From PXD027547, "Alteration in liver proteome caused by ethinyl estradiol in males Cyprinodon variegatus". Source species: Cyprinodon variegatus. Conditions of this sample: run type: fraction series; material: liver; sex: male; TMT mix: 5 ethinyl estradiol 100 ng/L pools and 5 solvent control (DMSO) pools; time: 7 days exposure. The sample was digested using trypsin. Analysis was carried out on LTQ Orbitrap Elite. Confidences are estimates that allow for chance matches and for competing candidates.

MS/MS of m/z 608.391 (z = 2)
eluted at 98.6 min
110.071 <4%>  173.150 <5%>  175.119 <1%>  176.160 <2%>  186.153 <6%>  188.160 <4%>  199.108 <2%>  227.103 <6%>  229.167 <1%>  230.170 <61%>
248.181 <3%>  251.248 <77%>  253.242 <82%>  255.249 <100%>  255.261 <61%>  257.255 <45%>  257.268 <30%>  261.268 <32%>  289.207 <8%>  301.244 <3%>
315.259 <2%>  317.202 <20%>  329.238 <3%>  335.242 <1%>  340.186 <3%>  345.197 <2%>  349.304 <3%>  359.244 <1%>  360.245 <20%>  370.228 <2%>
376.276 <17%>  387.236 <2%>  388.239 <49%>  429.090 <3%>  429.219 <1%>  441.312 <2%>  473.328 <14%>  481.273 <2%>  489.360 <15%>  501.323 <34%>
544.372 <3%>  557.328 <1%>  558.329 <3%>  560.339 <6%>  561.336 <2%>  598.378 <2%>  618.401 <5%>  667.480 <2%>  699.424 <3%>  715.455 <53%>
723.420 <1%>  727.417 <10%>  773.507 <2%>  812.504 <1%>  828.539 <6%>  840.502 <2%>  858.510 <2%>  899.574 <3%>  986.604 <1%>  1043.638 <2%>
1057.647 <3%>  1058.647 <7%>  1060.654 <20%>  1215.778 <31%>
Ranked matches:
1. [TMT6plex]-SALPELK[TMT6plex] 98%
Modified residues: a TMT 6/10/11-plex tag on the N-terminus and a TMT 6/10/11-plex tag on K7; Formula: C50[13C]8H100N10[15N]2O15; Monoisotopic mass: 1214.7640 Da; Intensity explained: 40%; Cleavages seen: 6 of 6; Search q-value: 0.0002; Measured neutral mass: 1214.767 Da; Residues whose order the peaks leave open: none
Interpreted peaks: y1 = 376.276, y2 = 489.360, y3 = 618.401, y4 = 715.455, y5 = 828.539, y6 = 899.574, b1 = 317.202, b2 = 388.239, b3 = 501.323, b4 = 598.378, b5 = 727.417, b6 = 840.502, b2-H2O = 370.228, a1 = 289.207, a2 = 360.245, a3 = 473.328, a5 = 699.424, a6 = 812.504, parent = 1215.778, internal LPE = 340.186, cleaved tag = 230.170